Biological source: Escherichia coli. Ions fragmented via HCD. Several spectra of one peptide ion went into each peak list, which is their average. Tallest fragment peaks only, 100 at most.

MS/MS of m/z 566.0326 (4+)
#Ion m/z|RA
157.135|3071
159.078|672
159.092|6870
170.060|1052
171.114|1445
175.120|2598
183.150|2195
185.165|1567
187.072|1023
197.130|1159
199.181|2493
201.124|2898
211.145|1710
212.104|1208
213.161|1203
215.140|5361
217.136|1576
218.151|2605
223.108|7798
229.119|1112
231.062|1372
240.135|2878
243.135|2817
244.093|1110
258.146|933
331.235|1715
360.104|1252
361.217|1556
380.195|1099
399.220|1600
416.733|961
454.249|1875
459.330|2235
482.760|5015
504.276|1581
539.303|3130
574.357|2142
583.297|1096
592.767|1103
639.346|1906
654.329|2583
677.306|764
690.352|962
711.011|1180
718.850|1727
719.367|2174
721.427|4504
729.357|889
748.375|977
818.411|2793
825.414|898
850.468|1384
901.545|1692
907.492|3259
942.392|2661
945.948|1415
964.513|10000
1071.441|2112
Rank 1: IEKGPNWEDDLGGEFDKLAK
Certainty: 0.99
Lower-ranked matches: none in contention
Modified residues: none
Molecular formula: C101H153N25O34
Calculated mass: 2260.1012 Da
Explained intensity: 63%
Cleavages seen: 14 of 19
Protein match: Respiratory nitrate reductase 1 beta chain (narH, P11349)
Protein positions: 138-157
Species: Escherichia coli
Matched peaks: 218.151: y2, 331.235: y3, 459.330: y4, 574.357: y5, 721.427: y6, 361.217: y6++, 850.468: y7, 907.492: y8, 454.249: y8++, 964.513: y9, 482.760: y9++, 539.303: y10++, 654.329: y12++, 718.850: y13++, 945.948: y17++, 243.135: b2, 639.346: b6, 592.767: b10++, 201.124: y2-NH3, 416.733: y7-H2O++, 215.140: a2, 159.078: int GE-CO, 171.114: int LG, 187.072: int GE, 212.104: int PN, 229.119: int DL, 231.062: int DD, 240.135: int EK-H2O, 244.093: int GGE, 258.146: int EK, 360.104: int EDD, 504.276: int FDKL, 159.092: immonium W